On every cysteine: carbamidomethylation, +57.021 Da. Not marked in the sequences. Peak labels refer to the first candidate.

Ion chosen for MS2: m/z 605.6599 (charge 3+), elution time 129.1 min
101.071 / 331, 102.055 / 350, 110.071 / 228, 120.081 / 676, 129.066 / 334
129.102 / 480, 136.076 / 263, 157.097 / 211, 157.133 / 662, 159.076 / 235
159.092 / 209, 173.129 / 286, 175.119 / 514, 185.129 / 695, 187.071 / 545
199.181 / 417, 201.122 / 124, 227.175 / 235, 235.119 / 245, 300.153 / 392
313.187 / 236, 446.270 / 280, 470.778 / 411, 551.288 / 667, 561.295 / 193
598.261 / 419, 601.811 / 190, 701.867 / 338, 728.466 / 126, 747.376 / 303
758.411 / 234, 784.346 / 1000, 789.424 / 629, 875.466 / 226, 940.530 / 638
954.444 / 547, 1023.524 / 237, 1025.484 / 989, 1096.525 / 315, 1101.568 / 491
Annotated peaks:
- y1, 175.12
- y4, 446.27
- y5, 561.30
- y6, 747.38
- y7, 875.47
- y9, 1101.57
- y9++, 551.29
- y10++, 601.81
- y12++, 701.87
- y13++, 758.41
- b2, 187.07
- b3, 300.15
- a2, 159.08
- imm. E, 102.06
- imm. W, 159.09
Candidate: GEIIISTPEKWDALSR (0.99)
Modifications: none
Precursor error: +0.3 ppm
Matched intensity: 32%
Backbone bonds with an ion: 10 of 15
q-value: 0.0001
Neutral mass: 1813.958 Da

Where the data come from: Proteins were proteolysed with trypsin. Run on Q Exactive.